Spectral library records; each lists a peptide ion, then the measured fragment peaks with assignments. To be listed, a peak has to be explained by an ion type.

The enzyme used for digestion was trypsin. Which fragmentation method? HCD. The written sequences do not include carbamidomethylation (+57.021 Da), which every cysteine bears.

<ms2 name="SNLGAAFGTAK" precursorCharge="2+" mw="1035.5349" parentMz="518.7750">
<mz_array>120.081 129.102 130.086 147.114 185.056 201.123 202.082 218.151 523.294 594.330 665.361 722.383 835.471</mz_array>
<intensity_array>141 569 169 350 319 146 999 179 278 364 268 630 170</intensity_array>
<annotation>"immonium F" "y1-H2O" "y1-NH3" "y1" "b2-NH3" "y2-NH3" "b2" "y2" "y5" "y6" "y7" "y8" "y9"</annotation>
</ms2>
Probability correct: 99%

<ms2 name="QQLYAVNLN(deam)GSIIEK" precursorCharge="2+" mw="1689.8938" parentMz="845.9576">
<mz_array>235.107 239.114 240.098 249.161 257.125 258.148 276.156 277.155 352.199 353.182 370.209 373.173 389.241 486.260 502.322 515.260 516.247 586.297 587.287 589.360 604.306 646.379 685.362 761.406 799.414 836.950 874.491 912.490 913.484 971.504 988.534 1087.603 1158.639 1284.670 1321.703 1434.788</mz_array>
<intensity_array>89 420 596 81 671 200 255 95 288 999 335 74 263 79 76 144 488 153 314 114 78 563 114 834 83 288 321 83 93 110 688 484 499 88 393 247</intensity_array>
<annotation>"int. YA" "b2-H2O" "b2-NH3" "int. LY-CO" "b2" "y2-H2O" "y2" "int. LY" "b3-H2O" "b3-NH3" "b3" "int. LN(deam)GS" "y3" "y9-NH3^2" "y4" "b4-H2O" "b4-NH3" "b5-H2O" "b5-NH3" "y5" "b5" "y6" "b6-H2O" "y7" "b7-H2O" "p-H2O^2" "y8" "b8-H2O" "b8-NH3" "y9-NH3" "y9" "y10" "y11" "b12-H2O" "y12" "y13"</annotation>
</ms2>
Probability correct: 99%

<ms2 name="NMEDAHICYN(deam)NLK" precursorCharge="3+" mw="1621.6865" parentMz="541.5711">
<mz_array>218.097 229.065 260.198 324.131 374.243 453.174 489.267 531.759 567.277 624.789 652.335 680.309 689.311 812.357 925.444</mz_array>
<intensity_array>788 318 582 407 691 488 451 618 371 654 538 560 687 999 798</intensity_array>
<annotation>"a2" "b2-NH3" "y2" "int. DAH" "y3" "int. EDAH" "y4" "y8^2" "y9^2" "y10^2" "y5" "y11-H2O^2" "y11^2" "y6" "y7"</annotation>
</ms2>
Probability correct: 85%
Not ruled out: NMEDAHICYNN(deam)LK (confidence 15%)